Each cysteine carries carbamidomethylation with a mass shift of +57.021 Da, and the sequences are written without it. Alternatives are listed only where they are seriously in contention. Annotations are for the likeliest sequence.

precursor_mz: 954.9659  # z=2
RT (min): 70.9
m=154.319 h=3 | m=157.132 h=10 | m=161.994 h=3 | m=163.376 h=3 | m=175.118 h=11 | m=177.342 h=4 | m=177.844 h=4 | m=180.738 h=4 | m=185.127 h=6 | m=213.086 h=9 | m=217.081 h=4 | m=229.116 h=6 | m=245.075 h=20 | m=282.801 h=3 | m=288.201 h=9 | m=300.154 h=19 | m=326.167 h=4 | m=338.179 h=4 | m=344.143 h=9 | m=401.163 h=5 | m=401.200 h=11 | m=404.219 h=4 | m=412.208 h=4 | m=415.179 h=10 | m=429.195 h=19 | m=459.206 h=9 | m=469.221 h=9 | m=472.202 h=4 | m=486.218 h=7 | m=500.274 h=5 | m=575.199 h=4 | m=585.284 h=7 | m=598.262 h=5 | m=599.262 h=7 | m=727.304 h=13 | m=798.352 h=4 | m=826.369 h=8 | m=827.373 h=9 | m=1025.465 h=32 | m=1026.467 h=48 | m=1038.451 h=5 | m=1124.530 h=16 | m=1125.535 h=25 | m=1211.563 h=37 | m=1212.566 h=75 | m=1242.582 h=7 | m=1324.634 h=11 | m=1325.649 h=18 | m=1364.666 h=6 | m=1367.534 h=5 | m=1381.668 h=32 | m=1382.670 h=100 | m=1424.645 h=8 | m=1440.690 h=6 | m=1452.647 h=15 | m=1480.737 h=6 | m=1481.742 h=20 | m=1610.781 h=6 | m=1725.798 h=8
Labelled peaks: y1 at 175.118, y2 at 338.179, y3 at 469.221, y4 at 598.262, y5 at 727.304, y6 at 826.369, y8 at 1025.465, y9 at 1124.530, y10 at 1211.563, y12 at 1381.668, y13 at 1480.737, b2 at 185.127, b3 at 300.154, b4 at 429.195, b6 at 585.284, a2 at 157.132, a4 at 401.200, int(DEV) at 344.143, int(DEVG) at 401.163, int(QVEE) at 486.218
ID: AIDEVGLSVAQVEEMYR - 0.99
Calculated mass: 1907.9299 Da | Precursor mass error: -6.6 ppm | Share of listed intensity explained: 35% | Bonds covered: 14 of 16 | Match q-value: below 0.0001

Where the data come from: The digestion used trypsin. These are HCD spectra acquired on Orbitrap Fusion Lumos.